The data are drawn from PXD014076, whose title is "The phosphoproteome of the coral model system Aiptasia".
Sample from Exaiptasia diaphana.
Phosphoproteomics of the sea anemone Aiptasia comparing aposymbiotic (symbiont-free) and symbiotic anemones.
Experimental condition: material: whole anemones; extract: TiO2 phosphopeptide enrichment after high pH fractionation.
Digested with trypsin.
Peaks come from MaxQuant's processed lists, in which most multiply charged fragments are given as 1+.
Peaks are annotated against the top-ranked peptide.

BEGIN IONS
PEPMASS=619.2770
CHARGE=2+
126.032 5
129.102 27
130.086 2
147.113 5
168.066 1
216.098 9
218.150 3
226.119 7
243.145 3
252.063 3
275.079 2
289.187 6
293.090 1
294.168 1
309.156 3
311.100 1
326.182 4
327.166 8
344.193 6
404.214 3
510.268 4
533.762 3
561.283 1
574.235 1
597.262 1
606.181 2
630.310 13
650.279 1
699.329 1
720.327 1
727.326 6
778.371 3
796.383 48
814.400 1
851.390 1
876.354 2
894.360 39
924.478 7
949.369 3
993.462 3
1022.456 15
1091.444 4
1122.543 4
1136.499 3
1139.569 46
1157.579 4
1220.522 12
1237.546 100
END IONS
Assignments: 147.113 [y1 +K], 218.150 [y2 +A], 289.187 [y3 +A], 404.214 [y4 +D], 630.310 [y6 +PE], 894.360 [y8 +PS[+79.9663]], 1022.456 [y9 +K], 1136.499 [y10 +N], 216.098 [b2 +TN], 344.193 [b3 +K], 949.369 [b8], 1091.444 [b10 +AA], 129.102 [y1-H2O], 130.086 [y1-NH3], 699.329 [y7-H3PO4], 796.383 [y8-H3PO4], 876.354 [y8-H2O], 924.478 [y9-H3PO4], 326.182 [b3-H2O], 327.166 [b3-NH3], 510.268 [b5-H3PO4], 851.390 [b8-H3PO4], 993.462 [b10-H3PO4], 1237.546 [precursor], 243.145 [int. NK], 606.181 [int. PS[+79.9663]PED]
Likeliest peptide: TNKPS[+79.9663]PEDAAK [0.99]
PTMs: phosphorylation on S5; Calculated monoisotopic mass: 1236.5387 Da; Error: +0.6 ppm; Intensity explained: 75%; Cleavages seen: 8 of 10; Protein match: C2H2-type domain-containing protein (A0A913Y0L7); Position in protein: 336-346; Taxon: Exaiptasia diaphana; Order not shown by the fragments: P4-S5, P6-E7